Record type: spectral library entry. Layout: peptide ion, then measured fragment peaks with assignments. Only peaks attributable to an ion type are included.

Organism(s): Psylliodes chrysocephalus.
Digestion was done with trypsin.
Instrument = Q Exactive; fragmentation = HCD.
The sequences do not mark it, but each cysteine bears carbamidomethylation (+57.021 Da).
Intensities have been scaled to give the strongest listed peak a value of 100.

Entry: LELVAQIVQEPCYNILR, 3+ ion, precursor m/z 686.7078
935.477 : 100 y7,
468.243 : 49 y7 2+,
215.139 : 40 a2,
243.134 : 37 b2,
171.113 : 26 int(VA),
654.382 : 25 b6,
1192.578 : 24 y9,
1064.518 : 22 y8,
228.134 : 19 int(VQ),
678.397 : 18 y5,
767.468 : 18 b7,
356.218 : 18 b3,
838.421 : 16 y6,
175.119 : 11 y1,
313.187 : 11 int(AQI),
412.256 : 10 int(LVAQ),
258.109 : 10 int(QE),
200.103 : 10 int(AQ),
299.171 : 10 int(VAQ),
515.330 : 9 y4,
1291.646 : 9 y10,
455.284 : 8 b4,
143.118 : 8 int(VA-CO),
288.203 : 8 y2,
240.098 : 8 int(QE-H2O),
526.328 : 8 b5,
341.219 : 7 int(QIV),
185.165 : 7 int(LV-CO),
284.197 : 7 int(LVA),
213.160 : 6 int(LV)
Confidence: 0.99